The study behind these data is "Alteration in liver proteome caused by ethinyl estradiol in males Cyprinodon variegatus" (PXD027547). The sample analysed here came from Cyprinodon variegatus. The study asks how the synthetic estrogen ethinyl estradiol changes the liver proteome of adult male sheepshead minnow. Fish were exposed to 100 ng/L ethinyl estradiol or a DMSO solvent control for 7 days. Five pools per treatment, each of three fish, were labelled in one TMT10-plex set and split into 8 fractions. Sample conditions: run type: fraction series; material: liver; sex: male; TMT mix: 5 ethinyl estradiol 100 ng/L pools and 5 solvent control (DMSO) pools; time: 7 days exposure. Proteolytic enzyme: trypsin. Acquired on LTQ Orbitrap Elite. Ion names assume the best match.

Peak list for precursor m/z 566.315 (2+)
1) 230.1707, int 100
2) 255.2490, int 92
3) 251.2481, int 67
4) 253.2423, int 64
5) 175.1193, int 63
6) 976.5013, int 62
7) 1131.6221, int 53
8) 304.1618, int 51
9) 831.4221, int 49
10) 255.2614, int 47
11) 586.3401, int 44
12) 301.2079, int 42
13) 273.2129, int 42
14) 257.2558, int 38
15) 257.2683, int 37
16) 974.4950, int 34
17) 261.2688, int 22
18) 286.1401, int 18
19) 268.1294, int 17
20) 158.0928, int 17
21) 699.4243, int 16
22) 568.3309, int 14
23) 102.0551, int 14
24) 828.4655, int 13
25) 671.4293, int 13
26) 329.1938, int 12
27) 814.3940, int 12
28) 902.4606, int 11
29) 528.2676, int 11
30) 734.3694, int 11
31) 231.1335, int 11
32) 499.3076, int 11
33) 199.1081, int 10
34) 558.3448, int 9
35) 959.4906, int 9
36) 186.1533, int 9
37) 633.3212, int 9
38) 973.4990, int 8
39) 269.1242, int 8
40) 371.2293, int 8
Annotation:
175.1193,y1 +R
304.1618,y2 +E
633.3212,y5 +SLE
734.3694,y6 +T
831.4221,y7 +P
301.2079,b1 +[TMT6plex]-A
499.3076,b3 +PT
586.3401,b4 +S
699.4243,b5 +L
828.4655,b6 +E
158.0928,y1-NH3
814.3940,y7-NH3
568.3309,b4-H2O
273.2129,a1
558.3448,a4
671.4293,a5
1131.6221,parent
268.1294,internal PTS-H2O
286.1401,internal PTS
528.2676,internal PTSLE
102.0551,immonium E
230.1707,tag ion
Candidates, best first:
1. [TMT6plex]-APTSLEER (99%)
Modifications: a TMT 6/10/11-plex tag on the N-terminus
Molecular formula: C45[13C]4H83N12[15N]O17
Theoretical neutral mass: 1130.6134 Da
Cleavages seen: 7 of 7
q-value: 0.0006
Neutral mass: 1130.615 Da
Residues whose order the peaks leave open: none